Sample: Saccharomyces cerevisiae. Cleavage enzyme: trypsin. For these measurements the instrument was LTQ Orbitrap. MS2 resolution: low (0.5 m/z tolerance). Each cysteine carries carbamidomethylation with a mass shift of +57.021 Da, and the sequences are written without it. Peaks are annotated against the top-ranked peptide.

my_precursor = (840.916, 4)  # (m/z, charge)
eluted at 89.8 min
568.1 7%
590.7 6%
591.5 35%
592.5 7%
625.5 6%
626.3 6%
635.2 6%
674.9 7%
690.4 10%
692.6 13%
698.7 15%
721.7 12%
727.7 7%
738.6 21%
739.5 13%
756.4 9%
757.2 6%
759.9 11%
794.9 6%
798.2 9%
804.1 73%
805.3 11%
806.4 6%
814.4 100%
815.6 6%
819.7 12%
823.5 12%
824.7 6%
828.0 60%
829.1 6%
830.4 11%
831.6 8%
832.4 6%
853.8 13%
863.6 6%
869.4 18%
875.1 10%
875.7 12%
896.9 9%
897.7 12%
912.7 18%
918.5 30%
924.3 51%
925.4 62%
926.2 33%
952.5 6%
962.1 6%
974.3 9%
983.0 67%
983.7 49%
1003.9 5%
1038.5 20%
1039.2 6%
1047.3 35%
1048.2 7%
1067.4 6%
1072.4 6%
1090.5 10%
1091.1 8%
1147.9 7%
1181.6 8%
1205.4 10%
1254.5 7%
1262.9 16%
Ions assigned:
625.5 → y11++
674.9 → y12++ +V
853.8 → y15++ +VEE
896.9 → y16++ +S
925.4 → y17++ +G
983.0 → y18++ +D
1047.3 → y19++ +Q
1090.5 → y20++ +S
1205.4 → y22++ +DN
1262.9 → y23++ +D
924.3 → y25+++ +FV
738.6 → b6
952.5 → b8 +VD
1181.6 → b10 +DN
756.4 → b13++ +SQD
591.5 → b10++ or b5
698.7 → y19+++ or b12++
804.1 → y14++ or y22+++
739.5 → b6 iso1
Possible identities:
* K[+6.0201]TELIFVDDNSQDGSVEEVDALAHQGYNVR[+6.0201] (prob. 99%)
Molecular formula: C131[13C]12H222N40O53
Calculated monoisotopic mass: 3359.6309 Da
Explained intensity: 43%
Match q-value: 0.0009
Organism: Saccharomyces cerevisiae